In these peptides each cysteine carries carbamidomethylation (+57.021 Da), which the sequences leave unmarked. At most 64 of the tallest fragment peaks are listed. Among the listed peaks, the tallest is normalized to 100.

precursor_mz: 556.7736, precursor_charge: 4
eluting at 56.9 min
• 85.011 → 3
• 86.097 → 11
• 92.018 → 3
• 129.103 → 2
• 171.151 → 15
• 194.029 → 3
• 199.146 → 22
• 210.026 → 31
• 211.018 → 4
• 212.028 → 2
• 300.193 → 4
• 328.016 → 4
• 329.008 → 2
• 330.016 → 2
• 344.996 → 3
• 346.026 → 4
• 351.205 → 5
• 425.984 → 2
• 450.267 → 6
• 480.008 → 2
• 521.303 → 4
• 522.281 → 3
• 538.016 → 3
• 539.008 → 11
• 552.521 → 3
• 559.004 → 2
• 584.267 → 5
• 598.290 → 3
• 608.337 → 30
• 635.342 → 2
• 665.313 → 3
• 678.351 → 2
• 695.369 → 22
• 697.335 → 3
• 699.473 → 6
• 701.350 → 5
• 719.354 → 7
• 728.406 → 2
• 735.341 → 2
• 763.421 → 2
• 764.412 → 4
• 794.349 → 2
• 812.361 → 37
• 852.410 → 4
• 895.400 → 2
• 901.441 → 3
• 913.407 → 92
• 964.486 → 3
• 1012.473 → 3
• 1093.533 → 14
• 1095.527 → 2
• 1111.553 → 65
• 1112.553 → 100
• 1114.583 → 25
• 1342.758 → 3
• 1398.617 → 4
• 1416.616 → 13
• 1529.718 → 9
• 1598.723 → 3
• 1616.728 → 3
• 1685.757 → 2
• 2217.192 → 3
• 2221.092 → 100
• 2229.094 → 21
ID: TTESQTHREMASGLSSAVGFK
Reliability: 0.90
PTMs: none
Chemical formula: C92H150N28O34S
Monoisotopic mass: 2223.0590 Da
Intensity explained: 15%
Bond coverage: 6 of 20
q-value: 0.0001
Neutral mass: 2223.065 Da
Marked peaks: {"y3": 351.205, "y4": 450.267, "y5": 521.303, "y6": 608.337, "y7": 695.369, "b13": 1416.616, "b14": 1529.718, "b15": 1616.728, "y1-H2O": 129.103, "y7-NH3": 678.351, "b13-H2O": 1398.617, "b15-H2O": 1598.723, "b16-H2O": 1685.757, "parent-NH3++++": 552.521, "imm. L/I": 86.097}
Looks chimeric with: VVTPMHLDAE [z=2] - b3 300.193, y5 584.267, y7 812.361, y8 913.407, b9 964.486, y9 1012.473

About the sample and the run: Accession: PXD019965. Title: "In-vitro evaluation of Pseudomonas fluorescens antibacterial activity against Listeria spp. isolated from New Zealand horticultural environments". Species: Pseudomonas fluorescens. The sample: material: cells; medium: BHI broth; time: 24 h growth; extract: whole-cell lysate, tryptic digest. Enzymatic digestion was performed using trypsin. Note that the instrument was TripleTOF 6600.